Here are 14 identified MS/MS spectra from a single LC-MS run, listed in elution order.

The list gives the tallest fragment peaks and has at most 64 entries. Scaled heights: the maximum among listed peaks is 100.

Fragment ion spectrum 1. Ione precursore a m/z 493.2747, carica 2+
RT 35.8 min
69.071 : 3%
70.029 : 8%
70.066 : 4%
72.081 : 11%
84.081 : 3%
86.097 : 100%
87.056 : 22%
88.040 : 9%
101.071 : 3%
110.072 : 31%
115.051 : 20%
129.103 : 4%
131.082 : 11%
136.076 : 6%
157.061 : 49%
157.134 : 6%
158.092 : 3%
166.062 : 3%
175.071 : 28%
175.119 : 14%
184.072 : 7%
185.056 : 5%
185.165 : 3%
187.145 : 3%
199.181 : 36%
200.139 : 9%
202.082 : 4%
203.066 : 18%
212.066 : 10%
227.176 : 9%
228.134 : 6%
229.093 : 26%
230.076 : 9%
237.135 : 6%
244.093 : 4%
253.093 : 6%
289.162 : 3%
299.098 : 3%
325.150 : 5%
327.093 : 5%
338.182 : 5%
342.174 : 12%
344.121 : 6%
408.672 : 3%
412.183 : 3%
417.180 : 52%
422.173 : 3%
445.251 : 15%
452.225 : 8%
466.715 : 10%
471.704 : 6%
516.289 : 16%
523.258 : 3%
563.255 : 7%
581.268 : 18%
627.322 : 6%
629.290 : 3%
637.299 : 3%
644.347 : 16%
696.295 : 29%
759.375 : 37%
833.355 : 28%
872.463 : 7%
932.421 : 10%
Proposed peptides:
#1 ILDQAGVNR (99%)
Mods: none; Matched intensity: 38%; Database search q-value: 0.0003; Protein match: Small ribosomal subunit protein uS13 (rpsM, D8E037); Location: 34-42; Organism: Segatella baroniae; Stretches of unproven order: G6-V7
Annotated peaks: immonium V = 72.08, immonium L/I = 86.10, immonium N = 87.06, immonium D = 88.04, immonium Q = 101.07, y1-NH3 = 158.09, y1 = 175.12, a2 = 199.18, b2 = 227.18, int AGV = 228.13, y2 = 289.16, y4 = 445.25, y5 = 516.29, y6-NH3 = 627.32, y6 = 644.35, y7 = 759.38, y8 = 872.46
Another precursor seems to contribute: SDNNLVHDENYR, charge 3, m/z 492.55; its peaks: b2 = 203.07, y2 = 338.18, y3 = 452.23, y4 = 581.27, y5 = 696.30, y6 = 833.36, y7 = 932.42

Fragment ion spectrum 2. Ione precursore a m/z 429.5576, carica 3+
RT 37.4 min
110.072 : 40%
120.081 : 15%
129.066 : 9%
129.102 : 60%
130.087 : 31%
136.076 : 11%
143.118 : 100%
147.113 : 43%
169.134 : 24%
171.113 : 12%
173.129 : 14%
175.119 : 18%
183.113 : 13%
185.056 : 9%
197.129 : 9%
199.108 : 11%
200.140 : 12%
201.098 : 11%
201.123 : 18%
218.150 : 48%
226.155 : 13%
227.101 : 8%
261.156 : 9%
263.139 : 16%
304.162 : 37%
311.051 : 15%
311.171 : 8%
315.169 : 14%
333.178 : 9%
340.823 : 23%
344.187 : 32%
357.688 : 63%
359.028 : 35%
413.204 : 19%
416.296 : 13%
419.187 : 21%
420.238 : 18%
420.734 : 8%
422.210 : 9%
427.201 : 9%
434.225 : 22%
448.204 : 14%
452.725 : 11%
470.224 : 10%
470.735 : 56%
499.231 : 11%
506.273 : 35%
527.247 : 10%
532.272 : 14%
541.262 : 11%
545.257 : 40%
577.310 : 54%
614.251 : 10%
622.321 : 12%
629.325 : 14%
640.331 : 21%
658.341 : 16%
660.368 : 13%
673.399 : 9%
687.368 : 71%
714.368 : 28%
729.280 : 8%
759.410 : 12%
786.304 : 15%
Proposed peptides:
#1 AKIEDTPIDER (90%)
Mods: none; Matched intensity: 13%; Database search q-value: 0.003; Protein match: Protein translocase subunit SecA (secA, D8DT73); Location: 71-81; Organism: Segatella baroniae; Stretches of unproven order: A1-K2, I3-T6
Annotated peaks: y1 = 175.12, b2-NH3 = 183.11, b2 = 200.14, y2 = 304.16, y5++ = 315.17, y3 = 419.19, y4 = 532.27, y5 = 629.33, b6-H2O = 640.33, b6 = 658.34

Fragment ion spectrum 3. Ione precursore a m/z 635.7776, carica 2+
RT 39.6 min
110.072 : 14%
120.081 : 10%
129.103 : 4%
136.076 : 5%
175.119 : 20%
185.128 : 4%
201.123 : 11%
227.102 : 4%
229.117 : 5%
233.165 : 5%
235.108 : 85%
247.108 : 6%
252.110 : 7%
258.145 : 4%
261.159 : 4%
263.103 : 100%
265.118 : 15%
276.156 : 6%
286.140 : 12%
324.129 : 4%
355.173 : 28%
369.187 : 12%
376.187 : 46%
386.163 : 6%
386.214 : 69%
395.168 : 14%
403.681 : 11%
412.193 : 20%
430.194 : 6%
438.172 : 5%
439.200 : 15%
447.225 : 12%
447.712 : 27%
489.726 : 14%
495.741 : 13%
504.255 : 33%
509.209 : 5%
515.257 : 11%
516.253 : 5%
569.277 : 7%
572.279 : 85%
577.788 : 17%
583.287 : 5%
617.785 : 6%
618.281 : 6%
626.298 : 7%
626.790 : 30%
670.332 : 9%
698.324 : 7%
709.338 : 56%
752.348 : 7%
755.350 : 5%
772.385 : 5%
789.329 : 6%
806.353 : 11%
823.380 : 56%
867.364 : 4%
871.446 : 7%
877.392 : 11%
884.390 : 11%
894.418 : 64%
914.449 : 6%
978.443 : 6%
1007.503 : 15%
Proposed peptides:
#1 EYPETM(+15.99)IDEK (90%)
Mods: oxidation on M6; Matched intensity: 6%; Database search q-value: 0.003; Protein match: Glycoside hydrolase, family 28 (PBR_0609, D8DZK3); Location: 531-540; Organism: Segatella baroniae; Stretches of unproven order: E1-Y2, P3-E4, T5-D8, E9-K10
Annotated peaks: y1-H2O = 129.10, immonium Y = 136.08, y2-H2O = 258.15, a2 = 265.12, y2 = 276.16, y8++ = 489.73, y6 = 752.35, y8-CH4SO = 914.45, y8 = 978.44
Another precursor seems to contribute: DFLANHGEPNR, charge 2, m/z 635.30; its peaks: y1 = 175.12, b2 = 263.10, b3 = 376.19, y3 = 386.21, b4 = 447.23, y4 = 515.26, y5 = 572.28, b6 = 698.32, y6 = 709.34, b7 = 755.35, y7 = 823.38, b8 = 884.39, y8 = 894.42, y9 = 1007.50

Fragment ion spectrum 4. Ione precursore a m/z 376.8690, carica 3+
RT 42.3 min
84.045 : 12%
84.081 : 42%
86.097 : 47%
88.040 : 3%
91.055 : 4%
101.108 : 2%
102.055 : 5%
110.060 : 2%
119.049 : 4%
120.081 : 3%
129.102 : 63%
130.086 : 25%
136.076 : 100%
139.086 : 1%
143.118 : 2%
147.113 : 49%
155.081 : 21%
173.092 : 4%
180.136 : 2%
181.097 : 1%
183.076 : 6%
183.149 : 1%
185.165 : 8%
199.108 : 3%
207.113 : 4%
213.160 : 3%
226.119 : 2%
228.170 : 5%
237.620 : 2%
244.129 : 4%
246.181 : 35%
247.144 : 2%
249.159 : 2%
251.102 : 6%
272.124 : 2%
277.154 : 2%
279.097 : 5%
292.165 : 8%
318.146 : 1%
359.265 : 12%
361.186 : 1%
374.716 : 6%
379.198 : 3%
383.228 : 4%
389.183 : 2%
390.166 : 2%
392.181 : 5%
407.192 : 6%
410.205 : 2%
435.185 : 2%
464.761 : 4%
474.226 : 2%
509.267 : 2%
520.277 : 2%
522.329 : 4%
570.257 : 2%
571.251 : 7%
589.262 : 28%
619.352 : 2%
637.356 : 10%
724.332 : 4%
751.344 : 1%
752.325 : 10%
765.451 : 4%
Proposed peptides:
#1 EAYKDYIVK (99%)
Mods: none; Matched intensity: 87%; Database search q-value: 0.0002; Protein match: Endopeptidase PepO (pepO, D8DYM9); Location: 185-193; Organism: Segatella baroniae; Stretches of unproven order: E1-A2
Annotated peaks: immonium E-H2O = 84.05, immonium K-NH3 = 84.08, immonium L/I = 86.10, immonium D = 88.04, immonium K = 101.11, a1 = 102.06, y1-H2O = 129.10, y1-NH3 = 130.09, immonium Y = 136.08, y1 = 147.11, a2 = 173.09, y3++ = 180.14, b2-H2O = 183.08, int IV-CO = 185.17, int IV = 213.16, y2-H2O = 228.17, b4-H2O++ = 237.62, int KD = 244.13, y2 = 246.18, int YI-CO = 249.16, int DY-CO = 251.10, int YI = 277.15, int DY = 279.10, int YK = 292.17, y3 = 359.27, y6-NH3++ = 374.72, y6++ = 383.23, int DYI = 392.18, int YKD = 407.19, y7++ = 464.76, int KDYI = 520.28, y4 = 522.33, int YKDY = 570.26, b5-H2O = 589.26, y5-H2O = 619.35, y5 = 637.36, b6-H2O = 752.33, y6 = 765.45

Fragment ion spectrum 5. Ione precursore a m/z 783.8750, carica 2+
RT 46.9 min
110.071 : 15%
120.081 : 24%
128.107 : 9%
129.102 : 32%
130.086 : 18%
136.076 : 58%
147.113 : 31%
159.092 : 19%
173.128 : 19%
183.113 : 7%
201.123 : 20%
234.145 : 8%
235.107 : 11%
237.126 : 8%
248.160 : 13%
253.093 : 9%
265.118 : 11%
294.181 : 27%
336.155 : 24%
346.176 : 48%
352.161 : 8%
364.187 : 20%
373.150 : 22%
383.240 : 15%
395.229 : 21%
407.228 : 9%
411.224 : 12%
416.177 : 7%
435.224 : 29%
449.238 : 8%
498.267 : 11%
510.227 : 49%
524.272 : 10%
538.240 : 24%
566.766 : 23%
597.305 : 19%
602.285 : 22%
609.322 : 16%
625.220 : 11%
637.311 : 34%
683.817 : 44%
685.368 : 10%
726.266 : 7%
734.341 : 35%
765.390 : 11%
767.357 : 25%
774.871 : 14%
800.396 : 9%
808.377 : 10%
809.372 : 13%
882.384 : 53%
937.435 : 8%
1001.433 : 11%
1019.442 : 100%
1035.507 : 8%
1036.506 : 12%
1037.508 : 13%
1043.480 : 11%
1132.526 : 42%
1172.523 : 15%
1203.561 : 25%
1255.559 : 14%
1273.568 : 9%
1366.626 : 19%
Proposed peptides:
#1 VTYALHDNEETFK (99%)
Mods: none; Matched intensity: 75%; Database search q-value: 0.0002; Protein match: Aldose 1-epimerase family protein (PBR_1776, D8DW65); Location: 89-101; Organism: Segatella baroniae; Stretches of unproven order: N8-E9
Annotated peaks: immonium H = 110.07, immonium F = 120.08, y1-H2O = 129.10, y1-NH3 = 130.09, immonium Y = 136.08, y1 = 147.11, a2 = 173.13, b2-H2O = 183.11, b2 = 201.12, int YA = 235.11, int HD = 253.09, int TY = 265.12, y2 = 294.18, int TYA = 336.16, b3-H2O = 346.18, b3 = 364.19, y3 = 395.23, a4 = 407.23, b4 = 435.22, int TYAL = 449.24, y8++ = 510.23, y4 = 524.27, y9++ = 566.77, y10++ = 602.29, y11++ = 683.82, b6 = 685.37, y12++ = 734.34, y6 = 767.36, parent-H2O++ = 774.87, b7 = 800.40, y7 = 882.38, y8-H2O = 1001.43, y8 = 1019.44, b9 = 1043.48, y9 = 1132.53, b10 = 1172.52, y10 = 1203.56, b11-H2O = 1255.56, b11 = 1273.57, y11 = 1366.63

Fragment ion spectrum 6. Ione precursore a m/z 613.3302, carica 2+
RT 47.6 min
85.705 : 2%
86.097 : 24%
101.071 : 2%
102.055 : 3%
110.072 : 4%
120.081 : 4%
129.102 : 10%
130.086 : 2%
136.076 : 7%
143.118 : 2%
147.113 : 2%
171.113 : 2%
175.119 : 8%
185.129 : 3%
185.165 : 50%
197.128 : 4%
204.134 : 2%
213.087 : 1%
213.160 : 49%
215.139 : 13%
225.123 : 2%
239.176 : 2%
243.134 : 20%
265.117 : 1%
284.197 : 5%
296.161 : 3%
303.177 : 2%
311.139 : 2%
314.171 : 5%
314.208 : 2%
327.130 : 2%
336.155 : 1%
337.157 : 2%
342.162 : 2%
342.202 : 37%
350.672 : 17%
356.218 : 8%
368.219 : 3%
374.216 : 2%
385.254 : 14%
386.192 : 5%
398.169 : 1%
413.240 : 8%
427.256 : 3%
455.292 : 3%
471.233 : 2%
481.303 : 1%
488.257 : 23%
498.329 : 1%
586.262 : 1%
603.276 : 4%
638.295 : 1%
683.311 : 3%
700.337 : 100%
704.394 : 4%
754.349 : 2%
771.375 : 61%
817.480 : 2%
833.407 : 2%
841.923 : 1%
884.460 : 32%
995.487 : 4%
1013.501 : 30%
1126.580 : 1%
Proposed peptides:
#1 VLEIAPDNAGAR (99%)
Mods: none; Matched intensity: 84%; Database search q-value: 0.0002; Protein match: Putative tetratricopeptide repeat domain protein (PBR_2360, D8DU85); Location: 353-364; Organism: Segatella baroniae; Stretches of unproven order: P6-D7, G10-A11
Annotated peaks: immonium L/I = 86.10, immonium E = 102.06, y1 = 175.12, int IA = 185.13, a2 = 185.17, int PD = 213.09, b2 = 213.16, int LE-CO = 215.14, int LE-H2O = 225.12, int LE = 243.13, int EIA-H2O = 296.16, y3 = 303.18, int EIA = 314.17, a3 = 314.21, int PDN = 327.13, y7-NH3++ = 342.16, b3 = 342.20, y7++ = 350.67, int LEI = 356.22, y4 = 374.22, y8++ = 386.19, int APDN = 398.17, int LEIA = 427.26, y5-NH3 = 471.23, y5 = 488.26, y6-NH3 = 586.26, y7-NH3 = 683.31, y7 = 700.34, y8-NH3 = 754.35, y8 = 771.38, y9 = 884.46, y10-H2O = 995.49, y10 = 1013.50, y11 = 1126.58

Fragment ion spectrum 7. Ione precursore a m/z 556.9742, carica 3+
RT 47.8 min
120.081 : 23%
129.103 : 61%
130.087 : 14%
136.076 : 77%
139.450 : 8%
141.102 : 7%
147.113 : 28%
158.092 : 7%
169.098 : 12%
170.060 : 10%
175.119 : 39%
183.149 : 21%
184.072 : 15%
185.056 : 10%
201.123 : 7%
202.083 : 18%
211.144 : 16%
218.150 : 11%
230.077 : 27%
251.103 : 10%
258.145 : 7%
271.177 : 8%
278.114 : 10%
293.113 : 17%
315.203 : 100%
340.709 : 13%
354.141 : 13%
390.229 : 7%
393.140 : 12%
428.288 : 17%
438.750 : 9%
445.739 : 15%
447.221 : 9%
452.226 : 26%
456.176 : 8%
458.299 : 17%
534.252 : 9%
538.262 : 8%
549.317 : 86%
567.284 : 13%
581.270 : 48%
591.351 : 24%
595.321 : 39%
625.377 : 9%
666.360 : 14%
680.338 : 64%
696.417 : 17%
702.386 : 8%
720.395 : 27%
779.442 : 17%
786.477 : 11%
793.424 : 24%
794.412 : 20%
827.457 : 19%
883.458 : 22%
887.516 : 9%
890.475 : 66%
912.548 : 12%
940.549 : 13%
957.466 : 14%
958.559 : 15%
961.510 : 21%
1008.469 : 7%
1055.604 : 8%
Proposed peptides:
#1 LKESHIAPLVEYNR (98%)
Mods: none; Matched intensity: 35%; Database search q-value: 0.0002; Protein match: Outer membrane protein beta-barrel domain-containing protein (PBR_2786, D8DZ73); Location: 522-535; Organism: Segatella baroniae; Stretches of unproven order: L1-H5, Y12-N13
Annotated peaks: immonium Y = 136.08, y1-NH3 = 158.09, y1 = 175.12, int ESH = 354.14, b7++ = 390.23, b8++ = 438.75, y7++ = 445.74, y3 = 452.23, y4 = 581.27, b5 = 595.32, y5 = 680.34, b7 = 779.44, y6 = 793.42, y7 = 890.48, y8 = 961.51
Another precursor seems to contribute: NDYEYLPAK, charge 2, m/z 556.77; its peaks: y1 = 147.11, y2 = 218.15, b2 = 230.08, y3 = 315.20, b3 = 393.14, y4 = 428.29, y5 = 591.35, y6 = 720.40, y7 = 883.46

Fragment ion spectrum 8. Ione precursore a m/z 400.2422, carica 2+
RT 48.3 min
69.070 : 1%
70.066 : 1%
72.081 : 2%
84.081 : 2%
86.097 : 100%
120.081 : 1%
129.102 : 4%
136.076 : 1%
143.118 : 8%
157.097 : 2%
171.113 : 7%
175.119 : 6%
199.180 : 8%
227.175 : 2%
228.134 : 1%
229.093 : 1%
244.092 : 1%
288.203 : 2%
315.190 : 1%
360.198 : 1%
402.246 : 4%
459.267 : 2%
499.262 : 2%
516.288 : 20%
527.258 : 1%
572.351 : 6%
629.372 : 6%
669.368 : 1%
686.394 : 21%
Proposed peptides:
#1 LGINNLR (99%)
Mods: none; Matched intensity: 84%; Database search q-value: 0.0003; Protein match: mannan endo-1,4-beta-mannosidase (PBR_0351, D8DY02); Location: 75-81; Organism: Segatella baroniae; Stretches of unproven order: none
Annotated peaks: immonium L/I = 86.10, a2 = 143.12, b2 = 171.11, y1 = 175.12, int IN = 228.13, int NN = 229.09, y2 = 288.20, y5++ = 315.19, y3 = 402.25, y4-NH3 = 499.26, y4 = 516.29, y5 = 629.37, y6-NH3 = 669.37, y6 = 686.39

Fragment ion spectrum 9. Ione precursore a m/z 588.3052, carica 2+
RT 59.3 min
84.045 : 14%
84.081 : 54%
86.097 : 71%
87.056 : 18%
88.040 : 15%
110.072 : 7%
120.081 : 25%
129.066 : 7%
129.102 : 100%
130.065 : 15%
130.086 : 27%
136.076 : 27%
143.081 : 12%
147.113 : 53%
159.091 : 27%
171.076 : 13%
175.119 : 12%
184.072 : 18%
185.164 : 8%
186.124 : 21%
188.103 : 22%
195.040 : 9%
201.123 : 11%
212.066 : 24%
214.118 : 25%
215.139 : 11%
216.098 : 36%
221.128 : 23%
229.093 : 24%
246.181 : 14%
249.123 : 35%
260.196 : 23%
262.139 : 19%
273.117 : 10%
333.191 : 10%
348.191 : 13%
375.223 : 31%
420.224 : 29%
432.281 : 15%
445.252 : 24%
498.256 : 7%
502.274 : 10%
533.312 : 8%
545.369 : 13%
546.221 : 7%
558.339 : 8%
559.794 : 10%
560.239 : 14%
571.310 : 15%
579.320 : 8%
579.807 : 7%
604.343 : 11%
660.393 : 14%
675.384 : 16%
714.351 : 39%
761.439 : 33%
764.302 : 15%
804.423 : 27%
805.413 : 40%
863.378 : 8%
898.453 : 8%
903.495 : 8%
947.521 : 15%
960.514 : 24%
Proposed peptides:
#1 NTGVEAAISWK (99%)
Mods: none; Matched intensity: 43%; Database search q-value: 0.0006; Protein match: Outer membrane protein (PBR_0332, D8DXY3); Location: 766-776; Organism: Segatella baroniae; Stretches of unproven order: N1-T2
Annotated peaks: immonium E-H2O = 84.05, immonium K-NH3 = 84.08, immonium L/I = 86.10, a1 = 87.06, y1-H2O = 129.10, y1-NH3 = 130.09, y1 = 147.11, immonium W = 159.09, a2 = 188.10, b2 = 216.10, b3 = 273.12, y2 = 333.19, y3 = 420.22, y4 = 533.31, y5 = 604.34, y6 = 675.38, y7 = 804.42, y8 = 903.50, y9 = 960.51

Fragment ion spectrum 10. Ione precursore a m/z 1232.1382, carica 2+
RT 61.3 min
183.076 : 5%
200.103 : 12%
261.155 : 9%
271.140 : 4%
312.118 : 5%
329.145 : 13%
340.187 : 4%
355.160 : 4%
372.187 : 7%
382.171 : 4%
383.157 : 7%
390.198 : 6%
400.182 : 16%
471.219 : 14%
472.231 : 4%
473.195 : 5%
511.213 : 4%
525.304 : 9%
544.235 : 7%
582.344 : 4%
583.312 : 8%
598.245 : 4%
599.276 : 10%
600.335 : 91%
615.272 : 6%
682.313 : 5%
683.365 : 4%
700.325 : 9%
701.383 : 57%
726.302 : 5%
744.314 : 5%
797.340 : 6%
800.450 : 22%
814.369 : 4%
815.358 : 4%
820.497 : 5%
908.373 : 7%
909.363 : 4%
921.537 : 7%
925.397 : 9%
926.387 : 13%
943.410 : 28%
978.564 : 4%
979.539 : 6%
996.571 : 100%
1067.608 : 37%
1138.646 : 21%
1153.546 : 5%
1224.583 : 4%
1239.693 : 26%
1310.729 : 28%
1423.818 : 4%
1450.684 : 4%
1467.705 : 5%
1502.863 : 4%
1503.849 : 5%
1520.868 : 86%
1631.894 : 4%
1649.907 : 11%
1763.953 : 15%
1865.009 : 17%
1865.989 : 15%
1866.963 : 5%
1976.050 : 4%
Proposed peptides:
#1 AQEAAQTNEPIATAAPVVTPLENK (99%)
Mods: none; Matched intensity: 89%; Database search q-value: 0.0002; Protein match: Putative lipoprotein (PBR_1365, D8DUP2); Location: 36-59; Organism: Segatella baroniae; Stretches of unproven order: A1-Q2, P16-V17, P20-L21, N23-K24
Annotated peaks: b2-NH3 = 183.08, b2 = 200.10, y2 = 261.16, int AAQ = 271.14, b3-NH3 = 312.12, b3 = 329.15, int EPI = 340.19, y3-H2O = 372.19, b4-H2O = 382.17, b4-NH3 = 383.16, y3 = 390.20, b4 = 400.18, b5 = 471.22, int QTNE = 473.20, int PIATAA = 525.30, y5-NH3 = 583.31, b6 = 599.28, y5 = 600.34, b7-H2O = 682.31, y6-H2O = 683.37, b7 = 700.33, y6 = 701.38, b8-NH3 = 797.34, y7 = 800.45, b8 = 814.37, b9-H2O = 925.40, b9-NH3 = 926.39, b9 = 943.41, y9-H2O = 978.56, y9-NH3 = 979.54, y9 = 996.57, y10 = 1067.61, y11 = 1138.65, b11 = 1153.55, b12 = 1224.58, y12 = 1239.69, y13 = 1310.73, y14 = 1423.82, b15-NH3 = 1450.68, b15 = 1467.71, y15-H2O = 1502.86, y15-NH3 = 1503.85, y15 = 1520.87, y16-H2O = 1631.89, y16 = 1649.91, y17 = 1763.95, y18 = 1865.01

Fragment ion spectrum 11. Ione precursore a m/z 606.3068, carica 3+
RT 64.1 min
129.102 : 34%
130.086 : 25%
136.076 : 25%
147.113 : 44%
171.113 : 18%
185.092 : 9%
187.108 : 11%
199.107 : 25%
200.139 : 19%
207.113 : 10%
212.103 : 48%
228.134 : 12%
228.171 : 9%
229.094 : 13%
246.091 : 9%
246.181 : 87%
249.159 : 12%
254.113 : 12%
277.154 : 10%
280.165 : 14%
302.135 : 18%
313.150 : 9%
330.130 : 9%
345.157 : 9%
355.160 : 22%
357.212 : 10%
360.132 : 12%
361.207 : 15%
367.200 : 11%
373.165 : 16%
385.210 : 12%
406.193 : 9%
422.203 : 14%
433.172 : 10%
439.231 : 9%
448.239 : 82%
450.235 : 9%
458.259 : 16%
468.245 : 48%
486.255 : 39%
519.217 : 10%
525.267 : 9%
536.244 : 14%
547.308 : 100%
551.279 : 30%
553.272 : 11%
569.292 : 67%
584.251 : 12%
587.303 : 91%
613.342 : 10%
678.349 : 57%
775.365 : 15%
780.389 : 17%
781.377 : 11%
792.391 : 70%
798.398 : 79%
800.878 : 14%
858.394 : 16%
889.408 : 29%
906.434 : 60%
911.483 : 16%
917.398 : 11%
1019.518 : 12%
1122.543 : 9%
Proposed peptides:
#1 TPSSITPNLNNMVSDVK (95%)
Mods: none; Matched intensity: 82%; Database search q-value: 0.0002; Protein match: Uncharacterized protein (PBR_1732, D8DW11); Location: 79-95; Organism: Segatella baroniae; Stretches of unproven order: T1-P2, S3-I5, P7-N8
Annotated peaks: y1-H2O = 129.10, y1-NH3 = 130.09, y1 = 147.11, a2 = 171.11, int PS = 185.09, int VS = 187.11, b2 = 199.11, int NL-CO = 200.14, int PN = 212.10, int NL = 228.13, y2-H2O = 228.17, int NN = 229.09, int NM = 246.09, y2 = 246.18, int VSD = 302.14, int TPN = 313.15, int NMV = 345.16, b4-H2O = 355.16, int NNM = 360.13, y3 = 361.21, int PSSI = 385.21, int MVSD = 433.17, int PNLN = 439.23, y4 = 448.24, a5 = 458.26, b5-H2O = 468.25, b5 = 486.26, y5 = 547.31, int PNLNN = 553.27, b6-H2O = 569.29, b6 = 587.30, y6 = 678.35, y7-NH3 = 775.37, b8-H2O = 780.39, b8-NH3 = 781.38, y7 = 792.39, b8 = 798.40, y8-NH3 = 889.41, y8 = 906.43, b9 = 911.48, y9 = 1019.52, b11-NH3 = 1122.54

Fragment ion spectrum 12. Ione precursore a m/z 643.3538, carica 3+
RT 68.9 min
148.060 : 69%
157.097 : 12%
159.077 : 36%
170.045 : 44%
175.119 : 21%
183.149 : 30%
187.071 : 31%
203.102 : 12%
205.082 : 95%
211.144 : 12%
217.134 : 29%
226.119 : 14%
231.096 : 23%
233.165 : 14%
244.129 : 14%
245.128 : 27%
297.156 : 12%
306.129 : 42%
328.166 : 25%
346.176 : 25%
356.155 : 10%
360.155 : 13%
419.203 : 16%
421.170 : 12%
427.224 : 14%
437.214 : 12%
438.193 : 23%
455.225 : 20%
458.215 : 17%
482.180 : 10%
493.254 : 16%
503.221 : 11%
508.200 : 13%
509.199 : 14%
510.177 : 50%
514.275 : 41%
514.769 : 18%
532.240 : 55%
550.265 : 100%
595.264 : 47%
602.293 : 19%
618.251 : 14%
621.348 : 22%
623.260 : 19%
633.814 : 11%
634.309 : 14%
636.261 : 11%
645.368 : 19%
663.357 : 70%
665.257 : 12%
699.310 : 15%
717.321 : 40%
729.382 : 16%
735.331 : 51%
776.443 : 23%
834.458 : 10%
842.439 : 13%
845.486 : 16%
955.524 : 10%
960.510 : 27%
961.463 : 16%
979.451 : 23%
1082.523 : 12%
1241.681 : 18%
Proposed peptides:
#1 IFPIESPAIDSIEVNKR (90%)
Mods: none; Matched intensity: 10%; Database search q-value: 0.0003; Protein match: Large ribosomal subunit protein bL19 (rplS, D8E022); Location: 73-89; Organism: Segatella baroniae; Stretches of unproven order: I1-F2, P3-I4, E5-S6, P7-I9, S11-I12, E13-K16
Annotated peaks: y1 = 175.12, a2 = 233.17, y11++ = 621.35, y5 = 645.37, y13++ = 729.38, y15++ = 834.46, y7 = 845.49, y8 = 960.51, y11 = 1241.68
Another precursor seems to contribute: VGSAGTFDPFTGE, charge 2, m/z 642.79; its peaks: y1 = 148.06, b2 = 157.10, y2 = 205.08, b3 = 244.13, y3 = 306.13, b8 = 735.33, b10 = 979.45

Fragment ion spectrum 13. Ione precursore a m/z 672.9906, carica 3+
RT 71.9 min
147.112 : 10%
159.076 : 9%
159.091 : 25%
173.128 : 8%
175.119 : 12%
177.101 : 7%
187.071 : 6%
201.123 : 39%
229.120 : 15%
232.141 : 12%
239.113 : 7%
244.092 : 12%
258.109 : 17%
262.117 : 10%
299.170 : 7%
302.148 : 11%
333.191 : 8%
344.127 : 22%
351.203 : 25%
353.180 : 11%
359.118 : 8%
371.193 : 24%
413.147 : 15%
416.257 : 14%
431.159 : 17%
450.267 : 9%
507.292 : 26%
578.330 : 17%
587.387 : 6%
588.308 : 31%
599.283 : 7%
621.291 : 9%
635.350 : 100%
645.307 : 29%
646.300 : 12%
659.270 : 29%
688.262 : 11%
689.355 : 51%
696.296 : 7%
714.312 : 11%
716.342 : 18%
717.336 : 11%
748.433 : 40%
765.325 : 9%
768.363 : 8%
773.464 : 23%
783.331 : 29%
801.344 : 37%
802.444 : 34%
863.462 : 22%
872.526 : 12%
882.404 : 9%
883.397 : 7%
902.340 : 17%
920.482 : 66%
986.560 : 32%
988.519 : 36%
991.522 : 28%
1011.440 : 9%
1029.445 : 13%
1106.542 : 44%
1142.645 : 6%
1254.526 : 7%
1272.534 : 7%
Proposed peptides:
#1 DLADDNGNTLWLTGDQIR (90%)
Mods: none; Matched intensity: 23%; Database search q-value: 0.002; Protein match: Aspartate-semialdehyde dehydrogenase (asd, D8DZH7); Location: 299-316; Organism: Segatella baroniae; Stretches of unproven order: D1-L2, A3-L10, G14-D15, Q16-I17
Annotated peaks: immonium W = 159.09, y1 = 175.12, a2 = 201.12, b2 = 229.12, y3 = 416.26, y5 = 588.31, y6 = 689.36, y7 = 802.44, y8 = 988.52, b10-H2O = 1011.44, b10 = 1029.45

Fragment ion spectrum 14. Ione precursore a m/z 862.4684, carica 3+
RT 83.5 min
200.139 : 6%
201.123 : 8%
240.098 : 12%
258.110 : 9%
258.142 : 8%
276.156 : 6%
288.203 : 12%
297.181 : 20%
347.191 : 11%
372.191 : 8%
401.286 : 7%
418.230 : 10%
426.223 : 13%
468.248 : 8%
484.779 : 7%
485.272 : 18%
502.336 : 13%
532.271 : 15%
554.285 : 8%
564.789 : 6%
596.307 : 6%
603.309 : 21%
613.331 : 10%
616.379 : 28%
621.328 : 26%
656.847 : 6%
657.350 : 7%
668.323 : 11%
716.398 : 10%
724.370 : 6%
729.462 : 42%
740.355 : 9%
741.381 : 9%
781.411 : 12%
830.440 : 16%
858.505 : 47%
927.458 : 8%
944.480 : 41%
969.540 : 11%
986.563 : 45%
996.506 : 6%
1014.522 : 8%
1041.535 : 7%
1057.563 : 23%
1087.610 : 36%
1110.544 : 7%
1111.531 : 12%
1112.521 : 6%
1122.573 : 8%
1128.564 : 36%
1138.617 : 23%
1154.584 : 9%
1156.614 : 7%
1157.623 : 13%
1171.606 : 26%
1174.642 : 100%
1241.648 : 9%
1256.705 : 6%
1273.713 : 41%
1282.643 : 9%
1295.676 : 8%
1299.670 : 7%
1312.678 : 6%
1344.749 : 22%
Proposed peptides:
#1 SLGNIQQTTANLAVSTQELNTLLR (99%)
Mods: none; Matched intensity: 60%; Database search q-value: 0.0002; Protein match: Mce family protein (PBR_1646, D8DVN8); Location: 172-195; Organism: Segatella baroniae; Stretches of unproven order: S1-L2, Q7-A10, L23-R24
Annotated peaks: b2 = 201.12, int QE-H2O = 240.10, int QE = 258.11, b3 = 258.14, y2 = 288.20, b4 = 372.19, y3 = 401.29, b5-NH3 = 468.25, y8-H2O++ = 484.78, b5 = 485.27, y4 = 502.34, b6-NH3 = 596.31, b6 = 613.33, y5 = 616.38, b7-NH3 = 724.37, y6 = 729.46, y7 = 858.51, y8-NH3 = 969.54, y8 = 986.56, b10-H2O = 996.51, b10 = 1014.52, y9 = 1087.61, b11-H2O = 1110.54, b11-NH3 = 1111.53, b11 = 1128.56, y10-NH3 = 1157.62, y10 = 1174.64, b12 = 1241.65, y11 = 1273.71, b13 = 1312.68, y12 = 1344.75

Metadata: Sample source (organism): Segatella baroniae B14. The digestion used trypsin. Acquisition details: instrument Q Exactive HF, fragmentation HCD.